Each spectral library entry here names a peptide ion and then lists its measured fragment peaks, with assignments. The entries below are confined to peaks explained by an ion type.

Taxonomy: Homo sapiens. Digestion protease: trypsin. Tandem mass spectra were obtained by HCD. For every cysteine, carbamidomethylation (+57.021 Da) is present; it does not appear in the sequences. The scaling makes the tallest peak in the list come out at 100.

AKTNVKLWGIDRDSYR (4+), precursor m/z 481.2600
159.091	8	W immonium
175.119	10	y1
183.113	5	b2-NH3
200.139	18	b2
216.098	29	int. TN
228.171	4	int. VK
315.166	8	int. TNV
348.674	18	y5^2
369.235	3	b7-H2O^2
425.213	16	y3
443.260	3	int. KTNV
462.729	4	y7^2
463.502	9	y15^4
463.753	11	y15^4 M+1
470.246	4	y11^3
476.759	8	parent-H2O^4
477.009	20	parent-NH3^4
477.259	12	parent-NH3^4 M+1
491.240	51	y8^2
496.287	3	b5-H2O
497.272	5	b5-NH3
503.274	3	y12^3
514.299	8	b5
540.242	5	y4
541.289	11	y13^3
574.968	73	y14^3
575.302	92	y14^3 M+1
575.768	5	y9-NH3^2
584.280	100	y9^2
617.666	13	y15^3
640.822	79	y10^2
696.349	5	y5
704.869	37	y11^2
705.370	41	y11^2 M+1
754.403	21	y12^2
794.334	4	y6-NH3
811.426	6	y13^2
964.453	4	y8-NH3
Match confidence: near certain